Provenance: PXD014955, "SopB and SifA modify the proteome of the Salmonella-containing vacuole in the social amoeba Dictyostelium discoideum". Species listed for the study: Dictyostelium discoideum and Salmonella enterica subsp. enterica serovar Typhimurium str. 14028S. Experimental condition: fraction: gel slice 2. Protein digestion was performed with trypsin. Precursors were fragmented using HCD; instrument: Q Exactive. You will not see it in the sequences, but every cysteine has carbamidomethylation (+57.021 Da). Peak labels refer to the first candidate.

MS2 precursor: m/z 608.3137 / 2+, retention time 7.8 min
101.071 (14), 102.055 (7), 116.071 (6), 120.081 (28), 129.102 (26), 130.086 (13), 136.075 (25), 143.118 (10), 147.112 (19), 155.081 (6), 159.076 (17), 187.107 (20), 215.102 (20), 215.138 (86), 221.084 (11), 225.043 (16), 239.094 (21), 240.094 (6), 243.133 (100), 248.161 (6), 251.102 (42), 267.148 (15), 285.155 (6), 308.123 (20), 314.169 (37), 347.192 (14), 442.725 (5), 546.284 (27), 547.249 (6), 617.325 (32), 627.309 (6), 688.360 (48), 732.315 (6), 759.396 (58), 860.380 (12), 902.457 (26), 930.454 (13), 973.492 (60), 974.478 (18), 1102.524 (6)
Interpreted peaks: 147.112: y1 +K, 347.192: y3 +AE, 546.284: y5 +AQ, 617.325: y6 +A, 688.360: y7 +A, 759.396: y8 +A, 902.457: y9 +E[Methyl], 973.492: y10 +A, 1102.524: y11 +E, 243.133: b2 +LE, 314.169: b3 +A, 129.102: y1-H2O, 130.086: y1-NH3, 442.725: y9-H2O++, 215.138: a2, 187.107: int AE[Methyl]-CO, 215.102: int AE[Methyl], 285.155: int AAAA, 101.071: Imm-Q, 102.055: Imm-E
Best candidate: LEAE[Methyl]AAAAQAEK
Chance of being right: 90%
Alternatives: none
Calculated mass: 1214.6143 Da
Precursor error: -1.2 ppm
Share of listed intensity explained: 68%
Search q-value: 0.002
Species: Dictyostelium discoideum
Measured neutral mass: 1214.613 Da
Stretches of unproven order: A8-Q9, A10-E11